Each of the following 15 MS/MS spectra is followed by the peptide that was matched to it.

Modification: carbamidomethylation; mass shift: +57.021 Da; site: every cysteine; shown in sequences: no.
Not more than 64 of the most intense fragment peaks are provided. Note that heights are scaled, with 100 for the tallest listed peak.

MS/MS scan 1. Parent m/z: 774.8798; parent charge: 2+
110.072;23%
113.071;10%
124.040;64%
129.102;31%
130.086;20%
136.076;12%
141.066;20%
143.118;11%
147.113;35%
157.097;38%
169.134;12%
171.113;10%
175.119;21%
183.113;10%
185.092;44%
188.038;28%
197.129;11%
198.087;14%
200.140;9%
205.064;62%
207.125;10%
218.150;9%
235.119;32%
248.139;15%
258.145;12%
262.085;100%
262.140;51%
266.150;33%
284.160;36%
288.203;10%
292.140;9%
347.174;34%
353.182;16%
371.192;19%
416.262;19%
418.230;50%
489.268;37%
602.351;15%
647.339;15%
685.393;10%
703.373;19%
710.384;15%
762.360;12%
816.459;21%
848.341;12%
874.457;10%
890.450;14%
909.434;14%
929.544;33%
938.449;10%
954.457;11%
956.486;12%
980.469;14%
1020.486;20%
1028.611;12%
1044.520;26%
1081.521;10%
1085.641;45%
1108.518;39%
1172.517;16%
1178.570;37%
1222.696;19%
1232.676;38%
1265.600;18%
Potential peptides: {"SPVSPTAFDSNDIAK": "99%"}
Monoisotopic mass: 1547.7468 Da | Matched intensity: 27% | Bond coverage: 10 of 14 | Measured neutral mass: 1547.745 Da
Assigned peaks: 185.09: b2+, 157.10: a2+, 1178.57: y11+, 284.16: b3+, 147.11: y1+, 266.15: b3-H2O+, 129.10: y1-H2O+, 130.09: y1-NH3+, 371.19: b4+, 1265.60: y12+, 353.18: b4-H2O+, 647.34: y6+, 909.43: y8+, 980.47: y9+, 762.36: y7+, 1081.52: y10+, 218.15: y2+, 200.14: y2-H2O+

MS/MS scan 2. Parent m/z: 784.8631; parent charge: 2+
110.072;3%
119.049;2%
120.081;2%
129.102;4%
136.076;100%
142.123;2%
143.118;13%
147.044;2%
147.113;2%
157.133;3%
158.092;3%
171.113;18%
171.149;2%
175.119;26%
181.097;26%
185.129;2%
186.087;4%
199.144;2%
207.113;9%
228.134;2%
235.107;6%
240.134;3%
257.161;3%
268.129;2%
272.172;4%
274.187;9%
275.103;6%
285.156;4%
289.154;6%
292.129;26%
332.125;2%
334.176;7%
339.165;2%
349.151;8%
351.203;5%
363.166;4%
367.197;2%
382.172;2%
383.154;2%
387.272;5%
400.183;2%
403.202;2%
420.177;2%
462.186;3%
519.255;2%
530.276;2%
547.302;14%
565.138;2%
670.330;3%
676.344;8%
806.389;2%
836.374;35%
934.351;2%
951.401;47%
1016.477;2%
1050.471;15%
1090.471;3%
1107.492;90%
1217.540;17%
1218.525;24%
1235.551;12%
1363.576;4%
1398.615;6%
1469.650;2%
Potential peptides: {"VAYQGVDCECIVR": "99%"}
Monoisotopic mass: 1567.7123 Da | Matched intensity: 83% | Bond coverage: 12 of 12 | Measured neutral mass: 1567.712 Da
Assigned peaks: 136.08: Imm-Y, 1107.49: y9+, 951.40: y7+, 836.37: y6+, 292.13: internal YQ, 175.12: y1+, 1218.53: y10-NH3+, 171.11: b2+, 1217.54: y10-H2O+, 1050.47: y8+, 547.30: y4+, 143.12: a2+, 1235.55: y10+, 207.11: internal AY-CO, 274.19: y2+, 349.15: internal YQG, 676.34: y5+, 334.18: b3+, 1398.62: y11+, 235.11: internal AY, 387.27: y3+, 285.16: internal QGV, 186.09: internal QG, 363.17: internal AYQ, 1090.47: y9-NH3+, 158.09: y1-NH3+, 257.16: y2-NH3+, 519.26: b5+, 1469.65: y12+, 400.18: internal QGVD, 565.14: internal DCEC, 530.28: y4-NH3+

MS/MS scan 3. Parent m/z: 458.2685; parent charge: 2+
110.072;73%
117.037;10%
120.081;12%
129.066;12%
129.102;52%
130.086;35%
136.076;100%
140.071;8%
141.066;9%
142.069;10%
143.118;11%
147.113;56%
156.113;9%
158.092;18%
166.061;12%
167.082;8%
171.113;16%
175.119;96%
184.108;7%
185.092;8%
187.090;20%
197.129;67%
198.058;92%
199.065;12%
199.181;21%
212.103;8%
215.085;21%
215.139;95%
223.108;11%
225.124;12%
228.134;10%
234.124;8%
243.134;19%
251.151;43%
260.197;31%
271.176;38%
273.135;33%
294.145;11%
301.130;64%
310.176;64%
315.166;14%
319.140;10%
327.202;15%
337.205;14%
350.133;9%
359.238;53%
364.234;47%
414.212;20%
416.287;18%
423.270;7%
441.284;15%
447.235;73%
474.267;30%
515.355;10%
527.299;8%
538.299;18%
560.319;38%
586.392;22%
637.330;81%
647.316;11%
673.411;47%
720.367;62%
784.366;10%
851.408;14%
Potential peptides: {"ELLIHYK": "95%"}
Monoisotopic mass: 914.5226 Da | Matched intensity: 37% | Bond coverage: 5 of 6 | Measured neutral mass: 914.522 Da
Assigned peaks: 136.08: Imm-Y, 215.14: a2+, 447.24: y3+, 110.07: Imm-H, 310.18: y2+, 147.11: y1+, 129.10: y1-H2O+, 364.23: internal LIH, 560.32: y4+, 130.09: y1-NH3+, 414.21: internal IHY, 243.13: b2+, 337.21: y5++, 225.12: b2-H2O+, 527.30: internal LIHY

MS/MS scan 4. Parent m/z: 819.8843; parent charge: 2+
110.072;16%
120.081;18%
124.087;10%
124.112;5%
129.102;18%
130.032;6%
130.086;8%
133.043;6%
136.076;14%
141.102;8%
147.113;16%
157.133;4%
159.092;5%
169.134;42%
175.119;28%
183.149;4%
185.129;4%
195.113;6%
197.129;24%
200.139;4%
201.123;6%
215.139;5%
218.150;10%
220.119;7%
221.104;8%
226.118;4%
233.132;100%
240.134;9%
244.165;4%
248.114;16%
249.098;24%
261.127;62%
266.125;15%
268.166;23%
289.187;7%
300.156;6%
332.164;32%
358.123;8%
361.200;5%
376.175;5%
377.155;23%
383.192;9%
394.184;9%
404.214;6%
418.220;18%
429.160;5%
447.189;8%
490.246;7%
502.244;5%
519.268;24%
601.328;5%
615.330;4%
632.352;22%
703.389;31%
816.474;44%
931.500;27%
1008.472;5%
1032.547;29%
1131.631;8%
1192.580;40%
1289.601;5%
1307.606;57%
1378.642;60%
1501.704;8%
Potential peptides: {"M[Oxidation]LADCTDLALTGWR": "99%"}
Monoisotopic mass: 1637.7542 Da | Matched intensity: 65% | Bond coverage: 12 of 13 | Measured neutral mass: 1637.754 Da
Assigned peaks: 233.13: a2+, 261.13: b2+, 1378.64: y12+, 1307.61: y11+, 816.47: y7+, 1192.58: y10+, 332.16: b3+, 703.39: y6+, 1032.55: y9+, 175.12: y1+, 931.50: y8+, 519.27: y4+, 197.13: b2-CH4SO+, 268.17: b3-CH4SO+, 632.35: y5+, 418.22: y3+, 383.19: b4-CH4SO+, 447.19: b4+, 300.16: internal LAD, 133.04: Imm-C(cam), 502.24: y4-NH3+, 361.20: y2+, 215.14: internal LT, 1289.60: y11-H2O+, 159.09: Imm-W, 157.13: internal LA-CO, 185.13: internal LA, 615.33: y5-NH3+

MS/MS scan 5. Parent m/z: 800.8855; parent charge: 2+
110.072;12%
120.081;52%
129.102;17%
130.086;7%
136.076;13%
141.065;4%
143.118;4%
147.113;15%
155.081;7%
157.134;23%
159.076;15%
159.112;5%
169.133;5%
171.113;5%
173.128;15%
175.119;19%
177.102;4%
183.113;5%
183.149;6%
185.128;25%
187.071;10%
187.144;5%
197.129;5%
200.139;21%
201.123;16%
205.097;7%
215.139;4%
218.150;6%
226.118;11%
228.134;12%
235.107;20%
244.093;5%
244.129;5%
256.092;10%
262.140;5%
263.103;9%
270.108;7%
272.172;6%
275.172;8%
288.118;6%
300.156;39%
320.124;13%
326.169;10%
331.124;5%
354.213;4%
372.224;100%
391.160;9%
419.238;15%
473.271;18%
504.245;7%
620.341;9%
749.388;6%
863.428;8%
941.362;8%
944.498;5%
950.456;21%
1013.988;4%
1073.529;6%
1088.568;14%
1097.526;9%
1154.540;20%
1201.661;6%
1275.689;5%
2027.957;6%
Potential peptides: {"IADFGFSNEFTPGAK": "99%"}
Monoisotopic mass: 1599.7569 Da | Matched intensity: 70% | Bond coverage: 13 of 14 | Measured neutral mass: 1599.756 Da
Assigned peaks: 372.22: y4+, 120.08: Imm-F, 300.16: b3+, 185.13: b2+, 157.13: a2+, 200.14: y2-H2O+, 950.46: y9+, 1154.54: y11+, 235.11: internal FS, 473.27: y5+, 129.10: y1-H2O+, 201.12: y2-NH3+, 159.08: internal AD-CO, 147.11: y1+, 320.12: internal DFG, 226.12: internal PGA, 187.07: internal AD, 620.34: y6+, 391.16: internal NEF, 1097.53: y10+, 263.10: internal DF, 863.43: y8+, 275.17: y3+, 504.25: b5+, 130.09: y1-NH3+, 155.08: internal PG, 205.10: internal FG, 218.15: y2+, 749.39: y7+, 244.09: internal NE, 331.12: internal SNE, 177.10: internal FG-CO, 354.21: y4-H2O+

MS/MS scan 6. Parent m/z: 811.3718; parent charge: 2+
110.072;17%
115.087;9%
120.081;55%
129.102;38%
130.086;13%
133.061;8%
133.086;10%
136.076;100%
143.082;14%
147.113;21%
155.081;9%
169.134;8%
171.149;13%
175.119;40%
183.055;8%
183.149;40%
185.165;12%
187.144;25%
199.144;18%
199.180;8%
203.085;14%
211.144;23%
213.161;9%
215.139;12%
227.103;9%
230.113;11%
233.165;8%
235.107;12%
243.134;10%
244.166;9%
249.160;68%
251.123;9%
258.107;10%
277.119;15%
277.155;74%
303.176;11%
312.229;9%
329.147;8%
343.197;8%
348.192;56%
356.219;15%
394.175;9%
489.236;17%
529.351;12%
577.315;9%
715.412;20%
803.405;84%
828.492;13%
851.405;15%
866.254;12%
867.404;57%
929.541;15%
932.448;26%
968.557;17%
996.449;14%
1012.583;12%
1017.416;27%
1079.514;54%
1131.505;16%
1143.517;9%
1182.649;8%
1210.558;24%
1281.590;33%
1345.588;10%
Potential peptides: {"LYAMFEPEM[Oxidation]FATR": "99%"}
Monoisotopic mass: 1620.7316 Da | Matched intensity: 51% | Bond coverage: 6 of 12 | Measured neutral mass: 1620.729 Da
Assigned peaks: 136.08: Imm-Y, 803.41: y7-CH4SO+, 277.16: b2+, 249.16: a2+, 867.40: y7+, 348.19: b3+, 120.08: Imm-F, 1079.51: y9-CH4SO+, 175.12: y1+, 1281.59: y11-CH4SO+, 932.45: y8-CH4SO+, 1210.56: y10-CH4SO+, 996.45: y8+, 1345.59: y11+, 1143.52: y9+

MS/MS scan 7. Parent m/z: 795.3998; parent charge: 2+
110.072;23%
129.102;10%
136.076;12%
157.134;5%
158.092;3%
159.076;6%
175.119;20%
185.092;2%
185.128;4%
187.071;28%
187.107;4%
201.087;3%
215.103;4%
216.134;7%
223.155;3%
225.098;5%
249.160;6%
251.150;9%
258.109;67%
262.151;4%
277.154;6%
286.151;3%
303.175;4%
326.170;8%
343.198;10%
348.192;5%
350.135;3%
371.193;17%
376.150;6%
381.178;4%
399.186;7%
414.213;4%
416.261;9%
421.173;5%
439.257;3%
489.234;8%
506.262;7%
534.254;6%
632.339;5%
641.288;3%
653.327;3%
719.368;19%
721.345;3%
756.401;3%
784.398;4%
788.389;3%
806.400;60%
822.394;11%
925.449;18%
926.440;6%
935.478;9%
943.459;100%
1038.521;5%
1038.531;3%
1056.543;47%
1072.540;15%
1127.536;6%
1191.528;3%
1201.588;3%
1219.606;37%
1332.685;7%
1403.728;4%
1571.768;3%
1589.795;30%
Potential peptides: {"GEALYLHSSSELQR": "99%"}
Monoisotopic mass: 1588.7845 Da | Matched intensity: 82% | Bond coverage: 11 of 13 | Measured neutral mass: 1588.785 Da
Assigned peaks: 943.46: y8+, 258.11: b3+, 806.40: y7+, 1056.54: y9+, 1219.61: y10+, 1589.80: parent+, 187.07: b2+, 110.07: Imm-H, 175.12: y1+, 719.37: y6+, 925.45: y8-H2O+, 371.19: b4+, 136.08: Imm-Y, 343.20: a4+, 251.15: internal LH, 416.26: y3+, 506.26: a5+, 1332.69: y11+, 926.44: y8-NH3+, 249.16: internal LY-CO, 534.25: b5+, 159.08: a2+, 277.15: internal LY, 348.19: internal ALY, 632.34: y5+, 225.10: internal HS, 157.13: internal AL-CO, 303.18: y2+, 784.40: b7+, 185.13: internal AL, 1403.73: y12+, 414.21: internal YLH, 223.16: internal LH-CO, 1038.53: y9-H2O+, 286.15: y2-NH3+, 158.09: y1-NH3+, 1201.59: y10-H2O+, 756.40: a7+, 788.39: y7-H2O+, 201.09: internal EA

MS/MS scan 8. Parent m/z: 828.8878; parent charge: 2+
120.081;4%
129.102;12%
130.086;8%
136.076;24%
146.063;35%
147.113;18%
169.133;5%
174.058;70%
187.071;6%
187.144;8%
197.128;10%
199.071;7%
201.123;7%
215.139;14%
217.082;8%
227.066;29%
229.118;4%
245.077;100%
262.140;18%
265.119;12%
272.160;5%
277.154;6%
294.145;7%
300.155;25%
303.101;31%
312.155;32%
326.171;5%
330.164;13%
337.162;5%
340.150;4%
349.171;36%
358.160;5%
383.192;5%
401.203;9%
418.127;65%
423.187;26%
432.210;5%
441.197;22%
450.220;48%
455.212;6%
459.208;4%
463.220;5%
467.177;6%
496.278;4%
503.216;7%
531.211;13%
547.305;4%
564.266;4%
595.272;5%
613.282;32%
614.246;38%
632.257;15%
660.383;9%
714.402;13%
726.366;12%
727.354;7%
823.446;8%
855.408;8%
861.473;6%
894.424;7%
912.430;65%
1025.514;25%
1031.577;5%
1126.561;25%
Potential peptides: {"[Acetyl]-MEDLTIGEIYTSDK": "99%"}
Monoisotopic mass: 1655.7600 Da | Matched intensity: 86% | Bond coverage: 13 of 13 | Measured neutral mass: 1655.761 Da
Assigned peaks: 245.08: internal ED, 174.06: b1+, 418.13: b3+, 912.43: y8+, 450.22: y4+, 614.25: b5-H2O+, 349.17: y3+, 146.06: a1+, 613.28: y5+, 312.16: internal DLT-H2O, 303.10: b2+, 227.07: internal ED-H2O, 1126.56: y10+, 300.16: internal IGE, 1025.51: y9+, 136.08: Imm-Y, 262.14: y2+, 147.11: y1+, 632.26: b5+, 215.14: internal LT, 531.21: b4+, 330.16: internal DLT, 265.12: internal YT, 726.37: y6+, 129.10: y1-H2O+, 197.13: internal LT-H2O, 401.20: internal TIGE, 855.41: y7+, 217.08: internal ED-CO, 187.14: internal LT-CO, 130.09: y1-NH3+, 201.12: internal DL-CO, 894.42: y8-H2O+, 503.22: a4+, 187.07: internal GE, 277.15: internal IY, 467.18: internal YTSD, 463.22: internal GEIY, 272.16: internal TIG, 358.16: internal EDL, 595.27: y5-H2O+, 432.21: y4-H2O+, 459.21: internal EDLT, 340.15: internal EDL-H2O, 229.12: internal DL

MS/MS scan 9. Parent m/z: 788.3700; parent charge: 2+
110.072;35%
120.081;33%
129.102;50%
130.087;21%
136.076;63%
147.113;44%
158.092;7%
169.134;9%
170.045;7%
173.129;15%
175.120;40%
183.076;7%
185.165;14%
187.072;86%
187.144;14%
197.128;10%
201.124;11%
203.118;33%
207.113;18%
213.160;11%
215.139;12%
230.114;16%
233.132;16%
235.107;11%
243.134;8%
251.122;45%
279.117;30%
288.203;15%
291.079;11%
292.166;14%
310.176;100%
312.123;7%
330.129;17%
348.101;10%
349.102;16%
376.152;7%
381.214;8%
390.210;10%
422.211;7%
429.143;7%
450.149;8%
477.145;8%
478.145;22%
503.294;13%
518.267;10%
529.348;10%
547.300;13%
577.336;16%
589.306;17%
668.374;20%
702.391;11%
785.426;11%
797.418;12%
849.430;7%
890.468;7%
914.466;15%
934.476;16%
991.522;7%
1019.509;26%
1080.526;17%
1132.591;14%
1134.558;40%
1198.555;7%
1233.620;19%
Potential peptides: {"FMVGYEM[Oxidation]LAQSQR": "99%"}
Monoisotopic mass: 1574.7221 Da | Matched intensity: 29% | Bond coverage: 8 of 12 | Measured neutral mass: 1574.725 Da
Assigned peaks: 136.08: Imm-Y, 251.12: a2+, 175.12: y1+, 1134.56: y10-CH4SO+, 120.08: Imm-F, 279.12: b2+, 1233.62: y11-CH4SO+, 589.31: y5+, 914.47: y8-CH4SO+, 785.43: y7-CH4SO+, 702.39: y6+, 518.27: y4+, 390.21: y3+, 849.43: y7+, 1198.56: y10+, 158.09: y1-NH3+

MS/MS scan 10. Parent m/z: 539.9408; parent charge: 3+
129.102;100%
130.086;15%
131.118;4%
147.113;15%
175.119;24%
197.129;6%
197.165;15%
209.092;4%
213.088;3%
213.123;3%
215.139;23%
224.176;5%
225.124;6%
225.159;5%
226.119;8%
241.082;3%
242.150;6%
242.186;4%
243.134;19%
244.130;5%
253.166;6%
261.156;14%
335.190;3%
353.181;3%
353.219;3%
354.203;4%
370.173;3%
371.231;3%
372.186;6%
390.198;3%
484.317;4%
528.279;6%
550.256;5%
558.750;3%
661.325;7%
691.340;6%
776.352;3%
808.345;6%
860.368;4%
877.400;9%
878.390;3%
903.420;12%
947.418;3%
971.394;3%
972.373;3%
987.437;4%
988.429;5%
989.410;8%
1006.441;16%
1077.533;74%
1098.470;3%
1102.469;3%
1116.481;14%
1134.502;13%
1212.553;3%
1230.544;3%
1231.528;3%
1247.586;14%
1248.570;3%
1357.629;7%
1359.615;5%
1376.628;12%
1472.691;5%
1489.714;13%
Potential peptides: {"KLELQETDRDENK": "99%"}
Monoisotopic mass: 1616.8006 Da | Matched intensity: 52% | Bond coverage: 11 of 12 | Measured neutral mass: 1616.801 Da
Assigned peaks: 129.10: y1-H2O+, 1006.44: y8+, 147.11: y1+, 130.09: y1-NH3+, 261.16: y2+, 1247.59: y10+, 1116.48: y9-H2O+, 1134.50: y9+, 1489.71: y12+, 1376.63: y11+, 877.40: y7+, 989.41: y8-NH3+, 661.33: y5+, 372.19: y3-H2O+, 244.13: y2-NH3+, 1472.69: y12-NH3+, 224.18: b2-H2O+, 225.16: b2-NH3+, 988.43: y8-H2O+, 484.32: b4+, 354.20: b3-NH3+, 242.19: b2+, 860.37: y7-NH3+, 371.23: b3+, 353.22: b3-H2O+, 776.35: y6+, 390.20: y3+, 558.75: y9-H2O++

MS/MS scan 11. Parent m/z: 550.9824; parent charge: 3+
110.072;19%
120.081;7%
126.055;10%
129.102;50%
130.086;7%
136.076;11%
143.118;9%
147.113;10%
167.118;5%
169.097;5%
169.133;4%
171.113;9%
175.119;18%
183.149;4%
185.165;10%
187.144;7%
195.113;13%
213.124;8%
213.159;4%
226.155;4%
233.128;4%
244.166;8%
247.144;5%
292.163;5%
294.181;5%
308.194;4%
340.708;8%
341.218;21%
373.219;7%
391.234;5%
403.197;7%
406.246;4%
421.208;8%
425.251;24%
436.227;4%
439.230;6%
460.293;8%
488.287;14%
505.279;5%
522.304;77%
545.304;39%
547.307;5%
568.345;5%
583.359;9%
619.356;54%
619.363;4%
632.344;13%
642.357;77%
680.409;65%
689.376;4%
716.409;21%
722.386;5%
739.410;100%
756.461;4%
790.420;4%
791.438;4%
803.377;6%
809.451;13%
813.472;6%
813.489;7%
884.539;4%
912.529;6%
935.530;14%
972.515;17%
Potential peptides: {"KQPAPPPPVPPPTTAR": "99%"}
Monoisotopic mass: 1649.9253 Da | Matched intensity: 55% | Bond coverage: 8 of 15 | Measured neutral mass: 1649.925 Da
Assigned peaks: 739.41: y7+, 642.36: y6+, 522.30: b5+, 619.36: b6+, 545.30: y5+, 425.25: b4+, 716.41: b7+, 175.12: y1+, 488.29: internal PPPPV, 935.53: y9+, 195.11: internal PP, 120.08: b2-H2O++, 912.53: b9+, 722.39: y7-NH3+, 294.18: internal PPV, 169.10: b3-NH3++, 391.23: internal PPPV, 505.28: b5-NH3+, 292.16: internal PPP, 167.12: internal PP-CO, 689.38: y14-NH3++, 884.54: a9+

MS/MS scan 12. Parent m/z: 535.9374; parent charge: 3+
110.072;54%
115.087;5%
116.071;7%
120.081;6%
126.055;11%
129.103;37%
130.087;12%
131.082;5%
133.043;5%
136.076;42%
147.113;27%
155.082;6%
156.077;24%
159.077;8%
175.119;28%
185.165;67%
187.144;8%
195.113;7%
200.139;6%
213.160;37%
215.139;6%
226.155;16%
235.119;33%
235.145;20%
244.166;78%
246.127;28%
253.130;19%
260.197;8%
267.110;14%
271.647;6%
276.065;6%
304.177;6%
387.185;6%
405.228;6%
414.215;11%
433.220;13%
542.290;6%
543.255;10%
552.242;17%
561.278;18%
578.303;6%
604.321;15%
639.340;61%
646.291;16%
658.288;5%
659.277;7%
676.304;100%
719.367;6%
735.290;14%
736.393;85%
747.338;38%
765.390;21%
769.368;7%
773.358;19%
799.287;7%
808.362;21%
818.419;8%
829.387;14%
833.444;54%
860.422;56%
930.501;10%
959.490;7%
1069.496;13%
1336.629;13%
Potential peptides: {"RFEQDPPPPHVMR": "99%"}
Monoisotopic mass: 1604.7882 Da | Matched intensity: 37% | Bond coverage: 10 of 12 | Measured neutral mass: 1604.790 Da
Assigned peaks: 676.30: b5+, 736.39: y6+, 639.34: y5+, 110.07: Imm-H, 833.44: y7+, 175.12: y1+, 773.36: b6+, 561.28: b4+, 433.22: b3+, 930.50: y8+, 659.28: b5-NH3+, 304.18: b2+, 542.29: y4+, 271.65: y4++, 387.19: b6++, 719.37: y6-NH3+, 405.23: y3+, 120.08: Imm-F, 658.29: b5-H2O+

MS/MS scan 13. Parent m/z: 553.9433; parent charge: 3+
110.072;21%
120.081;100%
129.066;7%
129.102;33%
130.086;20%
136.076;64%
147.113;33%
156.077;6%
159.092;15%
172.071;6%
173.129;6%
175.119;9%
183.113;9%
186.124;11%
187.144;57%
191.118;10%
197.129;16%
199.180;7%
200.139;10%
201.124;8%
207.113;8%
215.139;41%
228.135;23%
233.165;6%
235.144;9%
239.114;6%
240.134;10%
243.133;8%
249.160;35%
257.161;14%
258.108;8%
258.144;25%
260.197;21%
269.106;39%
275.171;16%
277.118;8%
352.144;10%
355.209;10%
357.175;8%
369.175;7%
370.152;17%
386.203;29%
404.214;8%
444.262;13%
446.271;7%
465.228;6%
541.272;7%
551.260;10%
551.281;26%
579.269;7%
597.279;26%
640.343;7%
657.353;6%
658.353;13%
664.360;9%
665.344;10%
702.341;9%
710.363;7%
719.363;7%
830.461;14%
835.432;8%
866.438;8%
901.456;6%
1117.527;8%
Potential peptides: {"MHTINLDGNLFEQK": "99%"}
Monoisotopic mass: 1658.8086 Da | Matched intensity: 44% | Bond coverage: 10 of 13 | Measured neutral mass: 1658.808 Da
Assigned peaks: 120.08: Imm-F, 269.11: b2+, 147.11: y1+, 129.10: y1-H2O+, 386.20: y3-H2O+, 551.28: y4+, 597.28: b5+, 258.14: y2-NH3+, 110.07: Imm-H, 130.09: y1-NH3+, 370.15: b3+, 275.17: y2+, 257.16: y2-H2O+, 352.14: b3-H2O+, 664.36: y5+, 404.21: y3+, 835.43: y7+, 579.27: b5-H2O+, 710.36: b6+, 465.23: b4-H2O+

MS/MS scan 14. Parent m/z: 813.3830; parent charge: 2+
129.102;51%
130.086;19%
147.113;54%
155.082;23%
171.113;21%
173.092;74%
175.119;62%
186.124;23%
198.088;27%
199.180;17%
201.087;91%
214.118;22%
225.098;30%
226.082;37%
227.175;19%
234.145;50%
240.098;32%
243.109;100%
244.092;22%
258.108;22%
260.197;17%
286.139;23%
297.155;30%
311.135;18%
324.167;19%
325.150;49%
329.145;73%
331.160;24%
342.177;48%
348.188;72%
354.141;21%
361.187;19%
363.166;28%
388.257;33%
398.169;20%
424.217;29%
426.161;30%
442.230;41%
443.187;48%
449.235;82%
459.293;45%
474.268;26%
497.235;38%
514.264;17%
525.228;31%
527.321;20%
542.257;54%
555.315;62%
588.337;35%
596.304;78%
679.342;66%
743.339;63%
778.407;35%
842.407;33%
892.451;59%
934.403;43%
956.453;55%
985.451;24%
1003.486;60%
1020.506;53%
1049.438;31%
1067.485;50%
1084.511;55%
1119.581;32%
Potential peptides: {"AEQNVQNVM[Oxidation]FTNSK": "99%"}
Monoisotopic mass: 1624.7515 Da | Matched intensity: 64% | Bond coverage: 12 of 13 | Measured neutral mass: 1624.751 Da
Assigned peaks: 243.11: internal QN, 201.09: b2+, 449.24: y4+, 596.30: y5+, 173.09: a2+, 329.15: b3+, 348.19: y3+, 679.34: y6-CH4SO+, 743.34: y6+, 892.45: y8-CH4SO+, 956.45: y8+, 1084.51: y9+, 542.26: b5+, 147.11: y1+, 1020.51: y9-CH4SO+, 129.10: y1-H2O+, 234.15: y2+, 1067.49: y9-NH3+, 342.18: internal QNV, 443.19: b4+, 778.41: y7-CH4SO+, 842.41: y7+, 1119.58: y10-CH4SO+, 240.10: internal EQ-H2O, 525.23: b5-NH3+, 426.16: b4-NH3+, 363.17: internal FTN, 331.16: y3-NH3+, 186.12: internal NV-CO, 258.11: internal EQ, 214.12: internal NV, 130.09: y1-NH3+, 311.14: b3-H2O+, 514.26: a5+

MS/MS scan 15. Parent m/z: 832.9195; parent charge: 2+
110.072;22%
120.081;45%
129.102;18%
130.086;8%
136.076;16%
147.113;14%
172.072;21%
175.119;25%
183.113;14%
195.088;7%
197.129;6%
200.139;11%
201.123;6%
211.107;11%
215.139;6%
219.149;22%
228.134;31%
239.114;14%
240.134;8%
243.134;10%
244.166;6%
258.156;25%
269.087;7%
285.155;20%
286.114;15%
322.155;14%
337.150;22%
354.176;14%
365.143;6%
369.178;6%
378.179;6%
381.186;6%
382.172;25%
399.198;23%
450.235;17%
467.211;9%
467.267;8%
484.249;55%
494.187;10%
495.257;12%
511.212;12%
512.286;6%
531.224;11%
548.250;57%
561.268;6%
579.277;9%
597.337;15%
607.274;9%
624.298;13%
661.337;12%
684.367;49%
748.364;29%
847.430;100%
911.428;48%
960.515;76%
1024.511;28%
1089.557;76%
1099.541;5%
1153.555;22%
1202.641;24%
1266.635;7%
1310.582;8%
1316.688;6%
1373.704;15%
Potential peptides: {"LNGNLEIYSLPEM[Oxidation]R": "99%"}
Monoisotopic mass: 1663.8240 Da | Matched intensity: 70% | Bond coverage: 11 of 13 | Measured neutral mass: 1663.824 Da
Assigned peaks: 847.43: y7-CH4SO+, 1089.56: y9-CH4SO+, 960.52: y8-CH4SO+, 548.25: y4+, 484.25: y4-CH4SO+, 684.37: y6-CH4SO+, 911.43: y7+, 228.13: b2+, 748.36: y6+, 1024.51: y8+, 382.17: b4-NH3+, 258.16: y2-CH4SO+, 175.12: y1+, 1202.64: y10-CH4SO+, 399.20: b4+, 1153.56: y9+, 285.16: b3+, 136.08: Imm-Y, 1373.70: y12-CH4SO+, 286.11: internal NGN, 597.34: y5-CH4SO+, 322.16: y2+, 624.30: b6-NH3+, 661.34: y5+, 495.26: b5-NH3+, 211.11: b2-NH3+, 531.22: y4-NH3+, 200.14: a2+, 1266.64: y10+, 381.19: b4-H2O+, 512.29: b5+, 1316.69: y11-CH4SO+

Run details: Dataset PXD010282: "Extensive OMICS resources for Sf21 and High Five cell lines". Organisms in this study: Spodoptera frugiperda and Trichoplusia ni. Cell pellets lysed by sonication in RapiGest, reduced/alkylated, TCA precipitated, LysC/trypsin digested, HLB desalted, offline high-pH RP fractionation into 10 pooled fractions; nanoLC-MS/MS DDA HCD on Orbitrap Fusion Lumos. Digested with trypsin. Multiply charged fragments may be listed at their singly charged m/z, since the data were charge-deconvoluted.